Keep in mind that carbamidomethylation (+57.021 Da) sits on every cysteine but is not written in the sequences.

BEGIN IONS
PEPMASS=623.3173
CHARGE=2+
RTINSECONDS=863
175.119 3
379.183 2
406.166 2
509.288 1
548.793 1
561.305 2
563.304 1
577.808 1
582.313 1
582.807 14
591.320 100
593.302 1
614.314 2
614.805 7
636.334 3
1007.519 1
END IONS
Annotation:
m/z 175.119: y1
m/z 1007.519: b9-CH4SO
m/z 591.320: parent-CH4SO(2+)
m/z 614.314: parent-H2O(2+)
m/z 614.805: parent-NH3(2+)
Top hit: RANQM(+15.99)HGLFR (0.60)
Neutral mass: 1244.620 Da

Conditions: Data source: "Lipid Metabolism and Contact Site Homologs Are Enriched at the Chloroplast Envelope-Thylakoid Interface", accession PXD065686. The sample material stems from Lathyrus oleraceus. Sample conditions: material: chloroplast membrane fraction; extract: sucrose gradient membrane fraction, in-gel tryptic digest. Digest: trypsin. Recorded on Orbitrap Eclipse.